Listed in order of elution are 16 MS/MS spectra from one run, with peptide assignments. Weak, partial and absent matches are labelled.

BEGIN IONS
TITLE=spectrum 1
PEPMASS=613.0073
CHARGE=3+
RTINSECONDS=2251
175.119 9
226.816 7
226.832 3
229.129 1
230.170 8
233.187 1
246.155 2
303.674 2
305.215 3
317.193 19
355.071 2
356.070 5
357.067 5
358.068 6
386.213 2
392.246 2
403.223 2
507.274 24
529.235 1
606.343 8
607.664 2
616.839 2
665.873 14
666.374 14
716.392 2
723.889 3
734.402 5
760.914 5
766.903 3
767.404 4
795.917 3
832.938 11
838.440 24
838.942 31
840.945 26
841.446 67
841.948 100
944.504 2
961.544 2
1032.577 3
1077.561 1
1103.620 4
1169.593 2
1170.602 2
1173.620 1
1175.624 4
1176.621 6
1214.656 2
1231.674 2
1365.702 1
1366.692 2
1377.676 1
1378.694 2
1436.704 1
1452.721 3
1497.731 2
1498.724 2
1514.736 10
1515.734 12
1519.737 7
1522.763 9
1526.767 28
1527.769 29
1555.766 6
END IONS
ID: [TMTpro]-SDVQAAK[TMTpro]D[Dehydrated]DAAR
Confidence in the match: 45%
Close rivals: [TMTpro]-SDVQAAK[TMTpro]DD[Dehydrated]AAR, 45%
The site of the modification is ambiguous.
Ions assigned for the first candidate: 175.12 = y1; 246.16 = y2; 317.19 = y3; 529.24 = y5; 961.54 = y6; 1032.58 = y7; 1103.62 = y8; 1231.67 = y9; 665.87 = y10++; 392.25 = b1; 507.27 = b2; 606.34 = b3; 734.40 = b4; 760.91 = b9++; 229.13 = y2-NH3; 944.50 = y6-NH3; 1214.66 = y9-NH3; 716.39 = b4-H2O; 305.22 = whole tag; 666.37 = y10++ iso1

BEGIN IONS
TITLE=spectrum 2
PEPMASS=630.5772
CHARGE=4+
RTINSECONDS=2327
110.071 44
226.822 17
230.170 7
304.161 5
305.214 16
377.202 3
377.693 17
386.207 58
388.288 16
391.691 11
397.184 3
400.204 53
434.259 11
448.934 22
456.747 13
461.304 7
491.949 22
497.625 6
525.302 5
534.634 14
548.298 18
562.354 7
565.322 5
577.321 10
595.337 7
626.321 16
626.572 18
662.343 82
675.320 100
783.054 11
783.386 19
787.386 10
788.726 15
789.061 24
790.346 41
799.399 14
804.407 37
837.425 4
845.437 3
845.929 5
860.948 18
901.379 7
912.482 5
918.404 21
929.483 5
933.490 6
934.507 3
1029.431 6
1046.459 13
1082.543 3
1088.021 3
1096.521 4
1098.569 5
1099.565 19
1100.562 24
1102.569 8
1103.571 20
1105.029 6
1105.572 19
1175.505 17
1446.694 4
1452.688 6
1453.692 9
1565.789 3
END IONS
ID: [TMTpro]-ENNHLK[TMTpro]EQQN[Deamidated]GWQER
Confidence in the match: 99%
Ions assigned: 304.16 = y2; 675.32 = y5; 790.35 = y6; 918.40 = y7; 1046.46 = y8; 1175.51 = y9; 804.41 = y10++; 860.95 = y11++; 929.48 = y12++; 434.26 = b1; 548.30 = b2; 662.34 = b3; 799.40 = b4; 400.20 = b4++; 912.48 = b5; 456.75 = b5++; 448.93 = b6+++; 491.95 = b7+++; 534.63 = b8+++; 577.32 = b9+++; 901.38 = y7-NH3; 1029.43 = y8-NH3; 391.69 = b4-NH3++; 1099.57 = b13-H2O++; 626.32 = prec-NH3++++; 562.35 = int(K[TMTpro]E); 110.07 = H immonium; 305.21 = whole tag; 626.57 = prec-NH3++++ iso1

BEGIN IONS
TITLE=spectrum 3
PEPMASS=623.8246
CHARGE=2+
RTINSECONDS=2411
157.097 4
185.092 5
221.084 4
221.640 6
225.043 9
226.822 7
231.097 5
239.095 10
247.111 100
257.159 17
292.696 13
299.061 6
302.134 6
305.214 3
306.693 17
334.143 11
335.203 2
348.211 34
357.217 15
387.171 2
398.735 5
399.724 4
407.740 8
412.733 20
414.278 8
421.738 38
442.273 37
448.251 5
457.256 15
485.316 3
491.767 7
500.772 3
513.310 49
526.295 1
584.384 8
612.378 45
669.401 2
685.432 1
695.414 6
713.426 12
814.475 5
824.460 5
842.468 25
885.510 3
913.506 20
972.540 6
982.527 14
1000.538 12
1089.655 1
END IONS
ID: [TMTpro]-HAVTEASPM
Confidence in the match: 99%
Ions assigned: 247.11 = y2; 334.14 = y3; 442.27 = b1; 513.31 = b2; 612.38 = b3; 713.43 = b4; 357.22 = b4++; 842.47 = b5; 421.74 = b5++; 913.51 = b6; 457.26 = b6++; 1000.54 = b7; 500.77 = b7++; 387.17 = y4-H2O; 695.41 = b4-H2O; 348.21 = b4-H2O++; 824.46 = b5-H2O; 412.73 = b5-H2O++; 448.25 = b6-H2O++; 982.53 = b7-H2O; 491.77 = b7-H2O++; 414.28 = a1; 485.32 = a2; 584.38 = a3; 685.43 = a4; 814.48 = a5; 885.51 = a6; 972.54 = a7; 157.10 = int(SP-CO); 185.09 = int(SP); 231.10 = int(TE); 302.13 = int(TEA); 305.21 = whole tag

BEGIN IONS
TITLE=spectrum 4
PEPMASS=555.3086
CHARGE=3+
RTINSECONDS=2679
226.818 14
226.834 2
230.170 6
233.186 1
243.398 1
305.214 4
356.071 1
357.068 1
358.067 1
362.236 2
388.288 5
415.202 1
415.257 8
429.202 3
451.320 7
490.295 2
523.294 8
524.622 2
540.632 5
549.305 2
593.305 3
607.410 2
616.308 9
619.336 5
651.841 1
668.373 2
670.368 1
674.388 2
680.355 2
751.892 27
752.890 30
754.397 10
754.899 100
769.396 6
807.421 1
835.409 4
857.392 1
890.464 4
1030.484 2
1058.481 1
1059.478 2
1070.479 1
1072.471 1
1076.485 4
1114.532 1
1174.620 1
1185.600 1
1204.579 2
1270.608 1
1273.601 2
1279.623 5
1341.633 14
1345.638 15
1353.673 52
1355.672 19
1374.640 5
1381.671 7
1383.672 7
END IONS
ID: [TMTpro]-GQESEVTGVK[TMTpro] + a sodium ion in place of a proton (+21.982 Da) (site open)
Confidence in the match: 40%
Close rivals: another sequence or form, 60%
Ions assigned: 451.32 = y1; 607.41 = y3; 523.29 = y7++; 1174.62 = y8; 651.84 = y9++; 362.24 = b1; 490.30 = b2; 619.34 = b3; 857.39 = b5; 1114.53 = b8; 549.31 = prec-H2O+++; 305.21 = whole tag

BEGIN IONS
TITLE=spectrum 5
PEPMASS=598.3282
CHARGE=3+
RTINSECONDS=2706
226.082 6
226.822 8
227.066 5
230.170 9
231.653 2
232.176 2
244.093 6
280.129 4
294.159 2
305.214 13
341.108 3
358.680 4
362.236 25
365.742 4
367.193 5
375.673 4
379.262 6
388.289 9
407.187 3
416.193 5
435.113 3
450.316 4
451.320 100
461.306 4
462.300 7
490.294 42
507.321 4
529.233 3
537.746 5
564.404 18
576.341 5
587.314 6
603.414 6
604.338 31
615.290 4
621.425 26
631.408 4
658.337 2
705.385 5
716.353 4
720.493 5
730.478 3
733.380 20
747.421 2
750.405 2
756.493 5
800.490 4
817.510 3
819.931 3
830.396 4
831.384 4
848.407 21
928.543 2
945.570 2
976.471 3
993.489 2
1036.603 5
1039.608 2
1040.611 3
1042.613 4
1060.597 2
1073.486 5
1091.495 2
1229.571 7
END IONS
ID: [TMTpro]-GQNEDQN[Ammonia-loss]VGIK[TMTpro]
Confidence in the match: 75%
Close rivals: another sequence or form, 25%
Ions assigned: 451.32 = y1; 564.40 = y2; 621.43 = y3; 720.49 = y4; 817.51 = y5; 945.57 = y6; 1060.60 = y7; 362.24 = b1; 490.29 = b2; 604.34 = b3; 733.38 = b4; 848.41 = b5; 976.47 = b6; 1073.49 = b7; 1229.57 = b9; 603.41 = y3-H2O; 800.49 = y5-NH3; 928.54 = y6-NH3; 587.31 = b3-NH3; 716.35 = b4-NH3; 830.40 = b5-H2O; 831.38 = b5-NH3; 462.30 = a2; 576.34 = a3; 705.39 = a4; 226.08 = int(QN[Ammonia-loss]); 244.09 = int(NE); 341.11 = int(DQN[Ammonia-loss]); 305.21 = whole tag

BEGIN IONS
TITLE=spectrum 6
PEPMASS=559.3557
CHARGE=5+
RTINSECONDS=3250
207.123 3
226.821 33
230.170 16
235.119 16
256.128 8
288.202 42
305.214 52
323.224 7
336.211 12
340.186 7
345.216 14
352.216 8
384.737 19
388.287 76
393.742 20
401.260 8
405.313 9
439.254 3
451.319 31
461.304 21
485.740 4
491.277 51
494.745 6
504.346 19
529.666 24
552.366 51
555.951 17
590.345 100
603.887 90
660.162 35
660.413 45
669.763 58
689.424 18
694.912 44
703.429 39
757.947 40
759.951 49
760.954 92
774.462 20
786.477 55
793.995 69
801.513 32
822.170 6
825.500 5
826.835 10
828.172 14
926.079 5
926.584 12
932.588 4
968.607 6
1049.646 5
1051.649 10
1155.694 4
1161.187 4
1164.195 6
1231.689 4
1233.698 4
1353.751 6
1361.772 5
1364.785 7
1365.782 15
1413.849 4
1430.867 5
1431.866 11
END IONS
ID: [TMTpro]-GQ[Deamidated]VLAK[TMTpro]PGTIK[TMTpro]PHTK[TMTpro]
Confidence in the match: 98%
Ions assigned: 451.32 = y1; 552.37 = y2; 689.42 = y3; 345.22 = y3++; 786.48 = y4; 393.74 = y4++; 794.00 = y9++; 529.67 = y9+++; 491.28 = b2; 590.35 = b3; 703.43 = b4; 774.46 = b5; 603.89 = b6++; 669.76 = b11+++; 336.21 = y3-H2O++; 384.74 = y4-H2O++; 555.95 = prec-NH3^5; 207.12 = int(PH-CO); 235.12 = int(PH); 256.13 = int(PGT); 504.35 = int(AK[TMTpro]); 801.51 = int(PGTIK[TMTpro]); 305.21 = whole tag

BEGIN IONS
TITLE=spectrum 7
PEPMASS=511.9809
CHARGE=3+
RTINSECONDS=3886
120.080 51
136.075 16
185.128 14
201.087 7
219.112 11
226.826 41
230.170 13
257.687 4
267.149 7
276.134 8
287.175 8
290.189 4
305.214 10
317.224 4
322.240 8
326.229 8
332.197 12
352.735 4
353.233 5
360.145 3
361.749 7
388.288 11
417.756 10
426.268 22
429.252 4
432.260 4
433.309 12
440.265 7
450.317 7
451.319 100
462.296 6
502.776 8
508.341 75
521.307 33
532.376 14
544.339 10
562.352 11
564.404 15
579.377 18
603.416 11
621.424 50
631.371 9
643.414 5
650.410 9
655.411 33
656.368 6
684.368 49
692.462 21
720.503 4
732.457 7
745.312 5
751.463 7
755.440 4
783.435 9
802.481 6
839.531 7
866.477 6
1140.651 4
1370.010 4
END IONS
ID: K[TMTpro]VAEFFGK[TMTpro]
Confidence in the match: 60%
Close rivals: [TMTpro]-KVAEFFGK[TMTpro], 30%
The site of the modification is ambiguous.
Ions assigned for the first candidate: 451.32 = y1; 508.34 = y2; 655.41 = y3; 802.48 = y4; 532.38 = b2; 603.42 = b3; 732.46 = b4; 440.27 = b5++; 433.31 = y1-H2O; 257.69 = b2-H2O++; 120.08 = F immonium; 305.21 = whole tag

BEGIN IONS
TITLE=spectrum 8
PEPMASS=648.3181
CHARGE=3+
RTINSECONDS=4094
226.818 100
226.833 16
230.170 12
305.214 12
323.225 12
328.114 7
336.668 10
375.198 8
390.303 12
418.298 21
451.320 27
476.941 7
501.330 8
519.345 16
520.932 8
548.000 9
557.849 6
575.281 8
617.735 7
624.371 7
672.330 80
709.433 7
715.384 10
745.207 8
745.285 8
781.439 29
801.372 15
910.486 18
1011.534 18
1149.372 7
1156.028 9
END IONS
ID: [TMTpro]-LTFDETMEPAEEAR
Confidence in the match: 99%
Ions assigned: 375.20 = y3; 575.28 = y5; 672.33 = y6; 336.67 = y6++; 801.37 = y7; 418.30 = b1; 519.35 = b2; 781.44 = b4; 910.49 = b5; 1011.53 = b6; 501.33 = b2-H2O; 390.30 = a1; 305.21 = whole tag

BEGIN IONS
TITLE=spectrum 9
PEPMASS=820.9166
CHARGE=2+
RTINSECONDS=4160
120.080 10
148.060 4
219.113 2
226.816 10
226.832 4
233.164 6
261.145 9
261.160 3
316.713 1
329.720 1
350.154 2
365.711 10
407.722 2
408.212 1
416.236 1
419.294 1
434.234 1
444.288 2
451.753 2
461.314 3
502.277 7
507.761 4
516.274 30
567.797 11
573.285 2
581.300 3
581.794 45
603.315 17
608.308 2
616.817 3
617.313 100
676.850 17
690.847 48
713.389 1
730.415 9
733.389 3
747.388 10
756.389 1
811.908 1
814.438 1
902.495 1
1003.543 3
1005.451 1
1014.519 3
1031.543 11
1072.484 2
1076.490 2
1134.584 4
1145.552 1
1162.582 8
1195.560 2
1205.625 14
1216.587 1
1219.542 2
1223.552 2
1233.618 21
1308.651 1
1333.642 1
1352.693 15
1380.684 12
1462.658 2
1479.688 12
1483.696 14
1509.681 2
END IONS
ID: [TMTpro]-RPGDTAEMAFLE
Confidence in the match: 99%
Ions assigned: 148.06 = y1; 261.15 = y2; 408.21 = y3; 461.31 = b1; 730.42 = b4; 902.50 = b6; 451.75 = b6++; 1031.54 = b7; 516.27 = b7++; 1162.58 = b8; 581.79 = b8++; 1233.62 = b9; 617.31 = b9++; 1380.68 = b10; 690.85 = b10++; 747.39 = b11++; 713.39 = b4-NH3; 814.44 = b5-NH3; 1014.52 = b7-NH3; 507.76 = b7-NH3++; 1145.55 = b8-NH3; 573.29 = b8-NH3++; 1216.59 = b9-NH3; 608.31 = b9-H2O++; 1003.54 = a7; 1134.58 = a8; 1205.63 = a9; 1352.69 = a10; 811.91 = prec-H2O++; 219.11 = int(AF); 233.16 = int(FL-CO); 261.16 = int(FL); 350.15 = int(MAF); 120.08 = F immonium

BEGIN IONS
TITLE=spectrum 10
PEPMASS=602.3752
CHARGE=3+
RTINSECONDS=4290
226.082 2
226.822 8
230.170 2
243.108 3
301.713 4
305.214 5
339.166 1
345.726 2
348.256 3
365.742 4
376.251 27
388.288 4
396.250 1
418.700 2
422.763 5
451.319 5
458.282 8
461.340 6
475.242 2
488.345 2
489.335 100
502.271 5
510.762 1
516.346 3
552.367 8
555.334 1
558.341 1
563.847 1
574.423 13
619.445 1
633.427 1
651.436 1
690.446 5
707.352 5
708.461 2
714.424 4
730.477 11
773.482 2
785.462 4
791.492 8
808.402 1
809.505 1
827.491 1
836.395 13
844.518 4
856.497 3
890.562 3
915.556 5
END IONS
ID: no peptide assigned

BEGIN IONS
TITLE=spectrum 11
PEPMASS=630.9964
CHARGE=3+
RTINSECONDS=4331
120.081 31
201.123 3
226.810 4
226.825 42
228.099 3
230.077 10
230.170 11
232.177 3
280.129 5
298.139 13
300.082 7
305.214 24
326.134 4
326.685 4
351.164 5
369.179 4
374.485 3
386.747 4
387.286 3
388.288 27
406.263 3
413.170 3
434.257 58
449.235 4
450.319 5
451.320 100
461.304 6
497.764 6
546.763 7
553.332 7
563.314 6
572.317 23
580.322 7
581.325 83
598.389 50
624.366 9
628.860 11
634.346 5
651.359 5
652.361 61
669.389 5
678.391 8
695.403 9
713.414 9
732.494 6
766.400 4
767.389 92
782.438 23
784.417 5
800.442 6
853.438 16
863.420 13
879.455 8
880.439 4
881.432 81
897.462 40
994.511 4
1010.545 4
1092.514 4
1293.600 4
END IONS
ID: none found

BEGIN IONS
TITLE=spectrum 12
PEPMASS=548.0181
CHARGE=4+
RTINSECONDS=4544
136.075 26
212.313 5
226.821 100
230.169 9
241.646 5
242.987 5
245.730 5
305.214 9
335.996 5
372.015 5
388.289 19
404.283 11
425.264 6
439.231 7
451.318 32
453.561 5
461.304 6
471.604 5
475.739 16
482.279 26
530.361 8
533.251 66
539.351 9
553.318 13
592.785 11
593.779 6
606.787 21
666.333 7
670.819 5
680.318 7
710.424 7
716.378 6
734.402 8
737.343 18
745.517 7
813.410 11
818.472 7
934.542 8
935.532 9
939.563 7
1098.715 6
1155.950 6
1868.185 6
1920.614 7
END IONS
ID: [TMTpro]-Q[Ammonia-loss]SYFHDFFNYAGIHR
Confidence in the match: 70%
Close rivals: another sequence or form, 30%
Ions assigned: 425.26 = y3; 482.28 = y4; 241.65 = y4++; 553.32 = y5; 716.38 = y6; 666.33 = b3; 813.41 = b4; 475.74 = b5++; 533.25 = b6++; 606.79 = b7++; 680.32 = b8++; 737.34 = b9++; 136.08 = Y immonium; 305.21 = whole tag

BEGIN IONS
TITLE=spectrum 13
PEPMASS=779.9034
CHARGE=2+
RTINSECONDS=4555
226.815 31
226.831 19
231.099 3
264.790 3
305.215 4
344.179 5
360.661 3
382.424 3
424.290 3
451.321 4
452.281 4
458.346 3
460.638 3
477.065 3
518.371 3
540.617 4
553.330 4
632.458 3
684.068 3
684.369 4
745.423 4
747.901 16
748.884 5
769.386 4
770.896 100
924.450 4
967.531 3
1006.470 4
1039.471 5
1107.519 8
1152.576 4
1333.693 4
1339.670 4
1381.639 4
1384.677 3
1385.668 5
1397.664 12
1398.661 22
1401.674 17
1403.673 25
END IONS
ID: [TMTpro]-FTMSPVTNW[Oxidation]R
Confidence in the match: 35%
Close rivals: [TMTpro]-FTM[Oxidation]SPVTNWR, 20%; another sequence or form, 45%
The site of the modification is ambiguous.
Ions assigned for the first candidate: 1006.47 = y8; 1107.52 = y9; 452.28 = b1; 553.33 = b2; 684.37 = b3; 967.53 = b6; 1384.68 = b9; 424.29 = a1; 770.90 = prec-H2O++; 305.22 = whole tag

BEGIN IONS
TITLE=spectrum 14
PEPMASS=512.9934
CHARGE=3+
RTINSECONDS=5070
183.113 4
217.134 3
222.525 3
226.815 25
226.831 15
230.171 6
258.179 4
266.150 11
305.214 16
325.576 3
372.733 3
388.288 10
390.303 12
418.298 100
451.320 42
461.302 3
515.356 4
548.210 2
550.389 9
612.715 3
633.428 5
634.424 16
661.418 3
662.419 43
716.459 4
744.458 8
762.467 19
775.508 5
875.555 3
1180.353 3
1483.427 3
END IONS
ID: [TMTpro]-IPFIET[Dehydrated]VK[TMTpro]
Confidence in the match: 85%
Close rivals: [TMTpro]-IPFIE[Dehydrated]TVK[TMTpro], 5%
The site of the modification is ambiguous.
Ions assigned for the first candidate: 451.32 = y1; 550.39 = y2; 633.43 = y3; 762.47 = y4; 875.56 = y5; 418.30 = b1; 515.36 = b2; 662.42 = b3; 775.51 = b4; 744.46 = y4-H2O; 372.73 = y4-H2O++; 390.30 = a1; 634.42 = a3; 183.11 = int(T[Dehydrated]V); 305.21 = whole tag

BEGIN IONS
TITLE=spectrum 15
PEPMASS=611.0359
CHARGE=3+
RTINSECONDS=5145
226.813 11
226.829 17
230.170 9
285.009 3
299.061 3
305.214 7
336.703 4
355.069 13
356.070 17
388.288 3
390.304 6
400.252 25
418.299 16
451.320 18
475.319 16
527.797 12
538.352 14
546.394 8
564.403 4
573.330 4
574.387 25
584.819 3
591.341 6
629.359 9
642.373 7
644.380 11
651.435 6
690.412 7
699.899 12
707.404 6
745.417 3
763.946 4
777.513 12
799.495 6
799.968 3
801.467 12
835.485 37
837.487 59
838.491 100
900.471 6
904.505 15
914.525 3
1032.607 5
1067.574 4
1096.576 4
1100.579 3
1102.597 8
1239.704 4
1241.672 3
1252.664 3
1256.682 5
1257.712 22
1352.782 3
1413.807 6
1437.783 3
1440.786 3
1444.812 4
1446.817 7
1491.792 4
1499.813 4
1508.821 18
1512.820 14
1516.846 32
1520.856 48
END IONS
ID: not identified

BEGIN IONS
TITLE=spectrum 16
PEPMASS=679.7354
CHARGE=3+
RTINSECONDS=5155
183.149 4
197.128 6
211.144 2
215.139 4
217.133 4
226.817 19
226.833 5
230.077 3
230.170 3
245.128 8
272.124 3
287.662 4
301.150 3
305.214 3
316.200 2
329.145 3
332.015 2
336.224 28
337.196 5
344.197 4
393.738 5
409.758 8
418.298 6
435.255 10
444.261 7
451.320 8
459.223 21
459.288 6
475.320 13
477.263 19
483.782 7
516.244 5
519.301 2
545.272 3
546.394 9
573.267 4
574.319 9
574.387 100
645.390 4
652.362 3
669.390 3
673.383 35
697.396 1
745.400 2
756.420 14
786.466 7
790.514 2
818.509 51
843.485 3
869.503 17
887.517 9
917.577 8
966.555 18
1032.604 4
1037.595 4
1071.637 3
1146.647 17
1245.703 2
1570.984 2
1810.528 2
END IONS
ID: [TMTpro]-GDPVITIAPLSW[Dioxidation]K[TMTpro]
Confidence in the match: 90%
Ions assigned: 451.32 = y1; 669.39 = y2; 756.42 = y3; 869.50 = y4; 435.26 = y4++; 966.56 = y5; 483.78 = y5++; 1037.60 = y6; 519.30 = y6++; 477.26 = b2; 574.32 = b3; 673.38 = b4; 786.47 = b5; 887.52 = b6; 1071.64 = b8; 652.36 = y2-NH3; 645.39 = a4; 516.24 = int(PLSW[Dioxidation]); 305.21 = whole tag

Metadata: Proteins were proteolysed with trypsin. Instrument for these spectra: Orbitrap Fusion Lumos.